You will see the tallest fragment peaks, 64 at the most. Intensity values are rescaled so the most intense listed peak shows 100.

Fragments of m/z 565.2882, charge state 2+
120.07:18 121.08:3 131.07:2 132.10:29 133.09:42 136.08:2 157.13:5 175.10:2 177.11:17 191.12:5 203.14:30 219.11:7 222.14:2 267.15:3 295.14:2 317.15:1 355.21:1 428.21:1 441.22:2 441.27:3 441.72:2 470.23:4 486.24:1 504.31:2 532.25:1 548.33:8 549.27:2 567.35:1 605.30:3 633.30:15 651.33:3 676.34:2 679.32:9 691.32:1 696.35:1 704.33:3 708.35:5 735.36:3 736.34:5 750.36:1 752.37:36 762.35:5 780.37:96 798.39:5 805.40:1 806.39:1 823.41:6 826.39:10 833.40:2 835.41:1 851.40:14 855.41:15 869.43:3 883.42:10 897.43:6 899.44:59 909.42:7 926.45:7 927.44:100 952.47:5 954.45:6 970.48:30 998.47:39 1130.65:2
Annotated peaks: b7 at 927.44; b6 at 780.37; a7 at 899.44; b8 at 998.47; a6 at 752.37; y2 at 203.14; a8 at 970.48; y1 at 132.10; b5 at 633.30; internal PRDYFF at 826.39; internal PRDYF at 679.32; internal FA at 219.11; b7-H2O at 909.42; b6-H2O at 762.35; internal FA-CO at 191.12; b4 at 470.23; internal FF-CO at 267.15; a5 at 605.30; imm. Y at 136.08; internal FF at 295.14; b3 at 355.21; internal PRDY at 532.25; b5++ at 317.15
Peptide matches:
1) TPRDYFFAL (0.99)
Theoretical neutral mass: 1128.5604 Da | Error: +1.3 ppm | Intensity explained: 69% | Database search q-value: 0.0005 | From protein: Glycogen phosphorylase, brain form (PYGB, P11216) | Position in protein: 48-56 | Protein's organism: Homo sapiens | Measured neutral mass: 1128.562 Da | Order not fixed by the main ion series: T1-R3

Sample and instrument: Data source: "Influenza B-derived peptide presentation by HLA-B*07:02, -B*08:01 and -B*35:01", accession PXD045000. The analysed material came from Homo sapiens. Sample conditions: strain: C1R.B*07:02; material: B-lymphoblastoid cells; genotype: transfected with HLA-B*07:02; treatment: uninfected; extract: HLA class I peptides immunopurified with W6/32 antibody; fraction: pool 5. No protease was used to prepare these peptides. Acquisition was done on Q Exactive.